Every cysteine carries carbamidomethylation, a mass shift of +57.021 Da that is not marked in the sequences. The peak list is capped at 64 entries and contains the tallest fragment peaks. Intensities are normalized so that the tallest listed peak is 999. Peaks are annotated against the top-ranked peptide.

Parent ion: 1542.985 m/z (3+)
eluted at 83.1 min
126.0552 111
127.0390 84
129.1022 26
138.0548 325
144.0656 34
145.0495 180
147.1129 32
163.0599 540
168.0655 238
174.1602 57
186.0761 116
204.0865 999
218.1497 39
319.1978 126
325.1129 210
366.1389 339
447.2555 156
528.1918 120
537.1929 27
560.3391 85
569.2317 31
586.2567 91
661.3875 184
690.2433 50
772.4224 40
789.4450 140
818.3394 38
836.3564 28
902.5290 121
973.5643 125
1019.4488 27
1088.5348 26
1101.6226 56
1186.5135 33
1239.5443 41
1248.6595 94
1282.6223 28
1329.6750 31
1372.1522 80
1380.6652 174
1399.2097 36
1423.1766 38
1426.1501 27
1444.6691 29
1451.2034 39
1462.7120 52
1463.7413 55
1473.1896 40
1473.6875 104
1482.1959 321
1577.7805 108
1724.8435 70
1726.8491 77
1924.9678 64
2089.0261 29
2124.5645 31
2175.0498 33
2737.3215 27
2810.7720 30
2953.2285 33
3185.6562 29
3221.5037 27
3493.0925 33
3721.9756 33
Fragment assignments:
129.10	y1-H2O
138.05	ox HexNAc fragment
144.07	ox HexNAc fragment
147.11	y1
168.07	ox HexNAc-2H2O
186.08	ox HexNAc-H2O
204.09	ox HexNAc
218.15	y2
319.20	y3
366.14	ox HexHexNAc
447.26	y4
528.19	ox Hex2HexNAc
560.34	y5
569.23	b6-NH3
586.26	b6
661.39	y6
772.42	y7-NH3
789.45	y7
818.34	b8-H2O
836.36	b8
902.53	y8
973.56	y9
1019.45	b10-NH3
1101.62	y10
1248.66	y11
1380.67	Y0^2
1482.20	Y1^2
1577.78	y14
1724.84	y15
1924.97	y17
2175.05	y19
Peptide: NSQAN[Glycan:HexNAc2Hex9]ASYSLFDDVM[Oxidation]QALQTLQTAK with an M+2 precursor, very likely, 90%
Modifications: an N-glycan of composition HexNAc2Hex9 on N5 and oxidation on M15; Monoisotopic mass: 4623.9414 Da; From protein: Glucan 1,3-beta-glucosidase BGL2 (BGL2, Q5AMT2); Location: 193-217; Observed mass: 4625.933 Da (M+2 peak); Order taken from the database: N1-A6, S7-Y8, S9-L10, D12-V14

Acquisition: Sample: Candida albicans. Conditions of this sample: strain: SC5314; material: biofilm-derived extracellular vesicles; medium: RPMI 1640 with HEPES; time: 48 h biofilm growth. Proteolysis: trypsin. The spectra were recorded on Q Exactive HF.